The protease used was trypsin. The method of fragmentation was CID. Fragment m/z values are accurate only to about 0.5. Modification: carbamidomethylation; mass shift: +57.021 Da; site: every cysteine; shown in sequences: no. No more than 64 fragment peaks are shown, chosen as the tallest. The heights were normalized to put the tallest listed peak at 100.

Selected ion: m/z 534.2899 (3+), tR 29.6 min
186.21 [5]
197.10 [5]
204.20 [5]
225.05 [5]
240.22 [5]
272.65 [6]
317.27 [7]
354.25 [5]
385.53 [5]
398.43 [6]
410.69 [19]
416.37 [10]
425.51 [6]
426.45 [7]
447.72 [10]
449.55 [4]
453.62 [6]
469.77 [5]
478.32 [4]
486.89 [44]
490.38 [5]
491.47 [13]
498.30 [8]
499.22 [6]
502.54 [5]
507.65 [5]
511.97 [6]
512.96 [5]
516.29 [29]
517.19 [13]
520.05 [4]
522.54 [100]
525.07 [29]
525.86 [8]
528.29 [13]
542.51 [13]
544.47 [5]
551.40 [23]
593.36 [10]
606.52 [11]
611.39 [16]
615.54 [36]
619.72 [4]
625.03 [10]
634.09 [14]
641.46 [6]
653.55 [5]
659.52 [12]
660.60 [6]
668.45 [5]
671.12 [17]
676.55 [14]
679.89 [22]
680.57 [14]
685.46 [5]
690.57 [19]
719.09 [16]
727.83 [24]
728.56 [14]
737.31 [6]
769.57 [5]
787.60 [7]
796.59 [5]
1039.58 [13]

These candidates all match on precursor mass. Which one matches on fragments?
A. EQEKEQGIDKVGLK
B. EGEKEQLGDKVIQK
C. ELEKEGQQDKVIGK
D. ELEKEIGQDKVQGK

ELEKEGQQDKVIGK, labeled C.

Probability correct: 99%
Fragment assignments: {"186.21": "y2-H2O", "204.20": "y2", "225.05": "b2-H2O", "317.27": "y3", "354.25": "b3-H2O", "410.69": "y11^3", "416.37": "y4", "486.89": "y9^2", "491.47": "y13^3", "528.29": "parent-H2O^3", "542.51": "y10-H2O^2", "544.47": "y5", "551.40": "y10^2", "593.36": "b10^2", "606.52": "y11-H2O^2", "611.39": "b5-H2O", "615.54": "y11^2", "634.09": "b11-H2O^2", "641.46": "y6-H2O", "659.52": "y6", "660.60": "y6 M+1", "679.89": "y12^2", "690.57": "b12-H2O^2", "719.09": "b13-H2O^2", "787.60": "y7"}